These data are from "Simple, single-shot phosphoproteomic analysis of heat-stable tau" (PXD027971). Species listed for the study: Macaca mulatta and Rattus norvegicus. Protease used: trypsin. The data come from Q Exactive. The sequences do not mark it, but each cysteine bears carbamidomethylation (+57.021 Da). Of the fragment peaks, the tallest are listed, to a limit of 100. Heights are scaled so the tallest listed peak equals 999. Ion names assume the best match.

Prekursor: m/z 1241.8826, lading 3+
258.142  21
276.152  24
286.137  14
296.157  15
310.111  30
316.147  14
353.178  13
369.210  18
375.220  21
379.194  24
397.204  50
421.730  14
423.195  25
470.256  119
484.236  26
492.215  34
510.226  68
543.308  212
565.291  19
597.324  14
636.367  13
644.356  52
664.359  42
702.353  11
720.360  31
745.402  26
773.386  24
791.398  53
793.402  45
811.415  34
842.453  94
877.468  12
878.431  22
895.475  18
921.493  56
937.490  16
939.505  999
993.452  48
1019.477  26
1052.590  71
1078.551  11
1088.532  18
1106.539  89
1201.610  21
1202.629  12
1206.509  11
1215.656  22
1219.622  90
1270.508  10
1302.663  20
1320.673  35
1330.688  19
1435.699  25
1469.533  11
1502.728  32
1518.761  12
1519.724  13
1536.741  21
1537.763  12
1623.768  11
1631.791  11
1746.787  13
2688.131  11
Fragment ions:
276.152	y2+ +EK
375.220	y3+ +V
543.308	y5+ +PA
644.356	y6+ +T
745.402	y7+ +T
842.453	y8+ +P
421.730	y8++
939.505	y9+ +P
470.256	y9++
1052.590	y10+ +L
1215.656	y11+ +Y
1330.688	y12+ +D
1502.728	y14+ +GD
1746.787	y16+ +DE
310.111	b3+ +GHD
423.195	b4+ +L
510.226	b5+ +S
720.360	b7+ +PL
791.398	b8+ +A
878.431	b9+ +S
993.452	b10+ +D
1106.539	b11+ +I
1219.622	b12+ +L
1320.673	b13+ +T
258.142	y2-H2O+
921.493	y9-H2O+
492.215	b5-H2O+
702.353	b7-H2O+
773.386	b8-H2O+
1088.532	b11-H2O+
1201.610	b12-H2O+
1302.663	b13-H2O+
296.157	internal PPT
316.147	internal DLS
369.210	internal SPLA
397.204	internal PPTT
484.236	internal PLASD
565.291	internal PPTTPA
Best hit: GHDLSPLASDILTNTS[Phospho]GSMDEGDDYLPPTTPAVEK
Estimated confidence: tentative, 40%
Alternative assignments: GHDLSPLASDILTNTSGS[Phospho]MDEGDDYLPPTTPAVEK (speculative, 30%); GHDLSPLASDILTNT[Phospho]SGSMDEGDDYLPPTTPAVEK (speculative, 20%)
Positional isomers that this scan does not fully resolve.
From protein: Microtubule-associated protein 2 (Map2, P15146)
Organism: Rattus norvegicus